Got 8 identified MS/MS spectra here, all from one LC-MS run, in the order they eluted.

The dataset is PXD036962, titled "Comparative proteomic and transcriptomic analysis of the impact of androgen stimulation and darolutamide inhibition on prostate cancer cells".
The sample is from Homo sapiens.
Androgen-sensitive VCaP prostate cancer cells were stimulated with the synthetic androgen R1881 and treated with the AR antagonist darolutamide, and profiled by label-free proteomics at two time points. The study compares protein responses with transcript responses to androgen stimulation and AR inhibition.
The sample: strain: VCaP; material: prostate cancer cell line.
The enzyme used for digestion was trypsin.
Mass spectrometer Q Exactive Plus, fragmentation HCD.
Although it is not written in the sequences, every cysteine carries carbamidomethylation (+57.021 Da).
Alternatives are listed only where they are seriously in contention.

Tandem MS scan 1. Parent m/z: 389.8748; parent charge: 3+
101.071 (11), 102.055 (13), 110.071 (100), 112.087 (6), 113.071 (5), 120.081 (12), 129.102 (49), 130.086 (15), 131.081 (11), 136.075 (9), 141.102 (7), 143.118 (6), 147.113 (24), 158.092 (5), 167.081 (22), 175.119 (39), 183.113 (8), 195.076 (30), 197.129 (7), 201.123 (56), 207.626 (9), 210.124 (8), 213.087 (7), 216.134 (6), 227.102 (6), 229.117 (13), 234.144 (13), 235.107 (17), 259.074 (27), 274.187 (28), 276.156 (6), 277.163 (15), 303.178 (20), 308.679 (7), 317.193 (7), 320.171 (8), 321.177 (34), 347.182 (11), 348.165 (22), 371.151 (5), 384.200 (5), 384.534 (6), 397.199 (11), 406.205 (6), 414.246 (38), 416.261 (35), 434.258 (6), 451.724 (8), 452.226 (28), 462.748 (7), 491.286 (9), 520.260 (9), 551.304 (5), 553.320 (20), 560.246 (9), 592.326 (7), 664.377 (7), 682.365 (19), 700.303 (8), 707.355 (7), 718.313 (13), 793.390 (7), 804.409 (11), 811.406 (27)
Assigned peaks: immonium H = 110.071, y(1) = 175.119, y(3) = 416.261, y(6) = 811.406, y(4) = 553.320, y(2) = 303.178, y(5) = 682.365, y(4)(2+) = 277.163, immonium E = 102.055, immonium Q = 101.071, y(6)-18(2+) = 397.199, y(8)(2+) = 520.260, y(7)(2+) = 462.748, y(6)-18 = 793.390, immonium R-17 = 112.087, a(2) = 216.134, precursor-17(3+)+i = 384.534, y(6)(2+) = 406.205, b(2)-17 = 227.102, precursor-17(3+) = 384.200, y(1)-17 = 158.092
Assignment: KDIEEHLQR
Match probability: 99%
Precursor error: -1.6 ppm
Apparently also in the isolation window: QVHPDTGISSK, 3+, precursor 390.20. Ions: y(1) = 147.113, y(2) = 234.144, y(3) = 321.177, y(4) = 434.258, y(5) = 491.286, y(6) = 592.326, y(7) = 707.355, y(8) = 804.409

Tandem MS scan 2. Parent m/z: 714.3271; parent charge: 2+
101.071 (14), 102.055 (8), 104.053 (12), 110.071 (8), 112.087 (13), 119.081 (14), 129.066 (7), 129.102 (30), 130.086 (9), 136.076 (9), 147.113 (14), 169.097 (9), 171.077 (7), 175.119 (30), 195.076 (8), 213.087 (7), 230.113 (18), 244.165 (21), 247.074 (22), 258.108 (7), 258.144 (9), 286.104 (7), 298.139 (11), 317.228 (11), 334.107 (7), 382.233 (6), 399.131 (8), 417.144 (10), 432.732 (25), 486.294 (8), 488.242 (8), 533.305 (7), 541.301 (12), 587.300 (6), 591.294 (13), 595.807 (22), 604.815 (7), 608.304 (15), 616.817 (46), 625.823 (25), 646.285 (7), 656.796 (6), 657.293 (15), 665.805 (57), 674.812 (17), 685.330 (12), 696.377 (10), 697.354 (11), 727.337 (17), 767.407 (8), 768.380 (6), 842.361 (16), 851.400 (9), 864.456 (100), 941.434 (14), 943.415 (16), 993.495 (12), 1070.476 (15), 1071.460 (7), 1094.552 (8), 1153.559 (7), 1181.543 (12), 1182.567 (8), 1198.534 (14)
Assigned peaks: y(1) = 175.119, b(2) = 230.113, y(6) = 727.337, y(7) = 842.361, y(9) = 1070.476, immonium Q = 101.071, y(10) = 1198.534, y(8) = 941.434, immonium R-17 = 112.087, immonium Y = 136.076, immonium E = 102.055, b(2)-17 = 213.087
Assignment: TQQEVDSQSYSR
Match probability: 90%
Precursor error: +5.0 ppm

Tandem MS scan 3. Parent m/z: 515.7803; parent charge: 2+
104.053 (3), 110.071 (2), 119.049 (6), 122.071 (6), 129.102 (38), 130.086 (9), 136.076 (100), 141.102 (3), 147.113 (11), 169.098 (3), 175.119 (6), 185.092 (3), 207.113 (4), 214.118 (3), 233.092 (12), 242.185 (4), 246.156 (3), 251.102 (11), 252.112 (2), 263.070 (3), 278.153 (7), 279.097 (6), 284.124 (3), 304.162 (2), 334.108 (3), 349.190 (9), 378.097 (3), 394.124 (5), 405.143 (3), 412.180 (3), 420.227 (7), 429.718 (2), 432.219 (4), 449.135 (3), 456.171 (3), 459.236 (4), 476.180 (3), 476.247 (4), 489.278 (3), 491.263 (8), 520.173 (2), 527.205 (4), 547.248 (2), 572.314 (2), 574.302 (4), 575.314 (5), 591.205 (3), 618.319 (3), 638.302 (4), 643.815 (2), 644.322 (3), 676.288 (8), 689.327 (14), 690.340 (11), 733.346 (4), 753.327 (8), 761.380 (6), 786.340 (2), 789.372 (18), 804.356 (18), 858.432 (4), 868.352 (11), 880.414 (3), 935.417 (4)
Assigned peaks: y(6) = 789.372, y(5) = 676.288, y(1) = 175.119, b(2) = 242.185, y(7)(2+) = 459.236, y(3) = 432.219, y(4) = 547.248, y(2) = 304.162
Assignment: LKIEDQER
Match probability: 90%
Precursor error: +0.6 ppm
Apparently also in the isolation window: YDDM[Oxidation]AAAMK, 2+, precursor 516.21. Ions: y(1) = 147.113, y(2) = 278.153, b(2) = 279.097, y(3) = 349.190, b(3) = 394.124, y(4) = 420.227, y(5) = 491.263, y(6) = 638.302, y(7) = 753.327, y(8) = 868.352

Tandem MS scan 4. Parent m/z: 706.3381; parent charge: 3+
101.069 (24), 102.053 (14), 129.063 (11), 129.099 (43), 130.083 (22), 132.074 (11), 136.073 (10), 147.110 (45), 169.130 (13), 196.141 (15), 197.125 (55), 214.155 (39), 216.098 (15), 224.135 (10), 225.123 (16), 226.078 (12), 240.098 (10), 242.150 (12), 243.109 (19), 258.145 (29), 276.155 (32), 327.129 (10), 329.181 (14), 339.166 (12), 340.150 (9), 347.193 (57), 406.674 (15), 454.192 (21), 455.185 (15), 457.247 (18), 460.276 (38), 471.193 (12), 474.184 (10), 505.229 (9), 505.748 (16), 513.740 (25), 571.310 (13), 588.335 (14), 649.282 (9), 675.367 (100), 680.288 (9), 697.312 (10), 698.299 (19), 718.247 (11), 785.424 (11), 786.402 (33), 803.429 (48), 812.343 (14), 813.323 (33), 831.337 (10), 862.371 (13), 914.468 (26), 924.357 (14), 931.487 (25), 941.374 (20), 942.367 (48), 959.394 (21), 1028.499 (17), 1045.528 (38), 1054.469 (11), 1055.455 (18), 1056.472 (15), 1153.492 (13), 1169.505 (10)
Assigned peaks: y(6) = 675.367, y(3) = 347.193, b(8)-17 = 942.367, y(7) = 803.429, a(2) = 214.155, y(9) = 1045.528, y(4) = 460.276, y(7)-17 = 786.402, b(7)-17 = 813.323, y(2) = 276.155, y(2)-18 = 258.145, y(8) = 931.487, b(8) = 959.394, b(4)-18 = 454.192, int. NQ = 243.109, b(6)-17 = 698.299, b(9)-17 = 1055.455, y(9)-17 = 1028.499, b(2)-17 = 225.123, int. QS = 216.098, b(7)-18(2+) = 406.674, a(3) = 329.181, y(5) = 588.335, b(7)-18 = 812.343, y(5)-17 = 571.310, b(3)-18 = 339.166, b(8)-18(2+) = 471.193, b(2) = 242.150, b(9)-18 = 1054.469, b(10)-17 = 1169.505, int. DDKD = 474.184, b(6)-18 = 697.312, b(11)-17(2+) = 649.282, b(3)-17 = 340.150
Assignment: QLDDKDDEINQQSQLAEK
Match probability: 99%
Precursor error: +0.2 ppm

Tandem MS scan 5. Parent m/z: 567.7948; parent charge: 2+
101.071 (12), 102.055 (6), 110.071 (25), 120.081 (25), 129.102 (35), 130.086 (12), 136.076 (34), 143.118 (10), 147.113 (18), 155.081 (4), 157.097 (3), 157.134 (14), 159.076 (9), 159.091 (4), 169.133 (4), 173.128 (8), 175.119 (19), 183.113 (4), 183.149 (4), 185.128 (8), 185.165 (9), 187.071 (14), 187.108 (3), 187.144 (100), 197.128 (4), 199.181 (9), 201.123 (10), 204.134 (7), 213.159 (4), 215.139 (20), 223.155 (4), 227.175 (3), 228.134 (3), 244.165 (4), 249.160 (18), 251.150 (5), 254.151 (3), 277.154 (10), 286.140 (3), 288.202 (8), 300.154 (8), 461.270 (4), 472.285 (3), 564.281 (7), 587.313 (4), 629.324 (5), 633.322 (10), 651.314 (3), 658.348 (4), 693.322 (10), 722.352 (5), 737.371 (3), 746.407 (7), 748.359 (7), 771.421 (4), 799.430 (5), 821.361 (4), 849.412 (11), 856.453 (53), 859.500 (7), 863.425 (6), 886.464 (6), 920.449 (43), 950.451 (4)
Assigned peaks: a(2) = 187.144, y(8)-64 = 856.453, y(8) = 920.449, b(2) = 215.139, y(1) = 175.119, y(5) = 693.322, y(2) = 288.202, int. GLE = 300.154, y(4) = 564.281, immonium E = 102.055, y(7) = 863.425, y(7)-64 = 799.430, y(5)-64 = 629.324, a(3) = 244.165, b(2)-18 = 197.128, int. LGG = 228.134, b(3)-18 = 254.151
Assignment: TLGGLEM[Oxidation]ELR
Match probability: 99%
Precursor error: -0.0 ppm

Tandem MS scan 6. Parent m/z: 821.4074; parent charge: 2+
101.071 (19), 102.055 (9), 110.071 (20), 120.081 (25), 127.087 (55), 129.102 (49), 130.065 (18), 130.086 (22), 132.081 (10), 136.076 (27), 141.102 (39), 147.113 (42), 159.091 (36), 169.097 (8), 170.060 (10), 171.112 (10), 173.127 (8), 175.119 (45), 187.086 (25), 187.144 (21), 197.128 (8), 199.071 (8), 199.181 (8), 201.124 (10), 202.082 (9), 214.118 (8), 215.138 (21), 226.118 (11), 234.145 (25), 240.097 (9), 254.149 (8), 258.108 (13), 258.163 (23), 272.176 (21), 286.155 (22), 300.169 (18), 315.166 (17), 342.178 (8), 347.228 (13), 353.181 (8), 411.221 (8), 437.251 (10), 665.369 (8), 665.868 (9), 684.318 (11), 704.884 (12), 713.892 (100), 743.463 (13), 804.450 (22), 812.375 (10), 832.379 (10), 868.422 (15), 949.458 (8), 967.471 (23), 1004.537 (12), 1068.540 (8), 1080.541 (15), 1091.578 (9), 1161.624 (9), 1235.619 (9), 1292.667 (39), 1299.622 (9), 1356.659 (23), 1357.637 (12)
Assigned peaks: y(1) = 175.119, y(13)-64 = 1292.667, immonium W = 159.091, immonium Y = 136.076, a(2) = 258.163, y(13) = 1356.659, b(2) = 286.155, y(3) = 437.251, y(12) = 1299.622, y(10)-64 = 1091.578, y(9) = 1068.540
Assignment: VWGGSSSLNAM[Oxidation]VYVR
Match probability: 90%
Precursor error: +1.3 ppm

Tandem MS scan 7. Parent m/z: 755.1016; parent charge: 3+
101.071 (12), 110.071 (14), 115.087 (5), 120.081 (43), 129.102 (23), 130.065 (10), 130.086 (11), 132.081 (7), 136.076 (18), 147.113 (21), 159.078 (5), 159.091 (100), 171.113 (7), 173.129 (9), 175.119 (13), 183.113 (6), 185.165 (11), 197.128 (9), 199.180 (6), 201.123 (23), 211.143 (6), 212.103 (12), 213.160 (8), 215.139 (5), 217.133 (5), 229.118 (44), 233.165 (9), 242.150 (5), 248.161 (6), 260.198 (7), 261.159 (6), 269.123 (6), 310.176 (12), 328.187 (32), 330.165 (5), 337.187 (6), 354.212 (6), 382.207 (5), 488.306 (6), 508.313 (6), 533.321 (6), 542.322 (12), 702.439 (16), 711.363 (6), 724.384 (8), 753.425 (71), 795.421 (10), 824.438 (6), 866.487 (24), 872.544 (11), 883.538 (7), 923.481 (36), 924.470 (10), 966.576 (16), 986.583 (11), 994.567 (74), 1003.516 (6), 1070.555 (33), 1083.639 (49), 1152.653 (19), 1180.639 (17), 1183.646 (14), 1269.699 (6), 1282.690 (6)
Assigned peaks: immonium W = 159.091, b(9) = 994.567, b(7) = 753.425, y(10) = 1083.639, int. VT = 201.123, y(1)-18 = 129.102, y(1) = 147.113, a(10) = 1152.653, b(10) = 1180.639, y(6) = 702.439, a(9) = 966.576, b(3)-18(2+) = 175.119, immonium Q = 101.071, int. PN = 212.103, y(10)(2+) = 542.322, int. LV-28 = 185.165, y(8) = 872.544, y(9) = 986.583, y(1)-17 = 130.086, int. IT-18 = 197.128, int. VT-28 = 173.129, int. LV = 213.160, int. GI = 171.113, y(2) = 260.198, int. VT-18 = 183.113, int. PL = 211.143, y(10)-18(2+) = 533.321, int. PNG = 269.123, y(4) = 488.306, int. PNGI = 382.207, int. IT = 215.139, int. TLD = 330.165, int. IQ = 242.150
Assignment: RPLVTADIQWPNGITLDLIK
Match probability: 90%
Precursor error: +4.1 ppm
Apparently also in the isolation window: EVVIFGAASELFTK, 2+, precursor 755.91. Ions: b(2) = 229.118, y(2) = 248.161, b(3) = 328.187, y(4) = 508.313, y(6) = 724.384, y(7) = 795.421, y(9) = 923.481, y(10) = 1070.555

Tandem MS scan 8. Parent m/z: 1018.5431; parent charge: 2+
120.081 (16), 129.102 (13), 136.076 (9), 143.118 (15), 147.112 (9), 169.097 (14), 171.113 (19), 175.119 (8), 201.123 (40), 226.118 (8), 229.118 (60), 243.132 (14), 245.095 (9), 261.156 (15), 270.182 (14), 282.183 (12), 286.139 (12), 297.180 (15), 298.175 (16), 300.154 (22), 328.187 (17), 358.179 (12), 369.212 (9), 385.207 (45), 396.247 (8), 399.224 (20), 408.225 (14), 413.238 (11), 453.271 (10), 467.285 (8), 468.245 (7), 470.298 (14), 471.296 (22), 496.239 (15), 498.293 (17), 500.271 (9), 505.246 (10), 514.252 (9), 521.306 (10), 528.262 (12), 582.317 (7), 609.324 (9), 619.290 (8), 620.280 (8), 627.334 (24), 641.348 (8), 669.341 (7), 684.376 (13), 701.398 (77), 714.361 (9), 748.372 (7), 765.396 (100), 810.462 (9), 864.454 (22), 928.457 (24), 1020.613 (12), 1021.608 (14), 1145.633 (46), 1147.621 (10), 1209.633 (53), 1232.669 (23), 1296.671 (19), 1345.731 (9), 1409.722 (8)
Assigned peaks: y(6) = 765.396, y(6)-64 = 701.398, b(2) = 229.118, y(10) = 1209.633, y(10)-64 = 1145.633, b(4) = 385.207, a(2) = 201.123, y(7) = 928.457, b(6) = 627.334, y(11)-64 = 1232.669, int. GLE = 300.154, int. VGLE = 399.224, int. GL = 171.113, y(11) = 1296.671, b(3) = 328.187, b(5) = 498.293, int. LSP = 298.175, immonium F = 120.081, int. GL-28 = 143.118, y(2) = 261.156, int. PA = 169.097, int. LE = 243.132, y(3) = 408.225, int. LVG = 270.182, a(5) = 470.298, y(1)-18 = 129.102, int. PM[Oxidation]L = 358.179, int. PAL = 282.183, int. GLEL = 413.238, int. PM[Oxidation]LF = 505.246, y(4) = 521.306, b(6)-18 = 609.324, int. LSPA = 369.212, immonium Y = 136.076, y(1) = 147.112, int. PM[Oxidation] = 245.095, int. PM[Oxidation]LFN = 619.290, y(6)-17 = 748.372
Assignment: DLVGLELSPALYPM[Oxidation]LFNK
Match probability: 99%
Precursor error: +0.8 ppm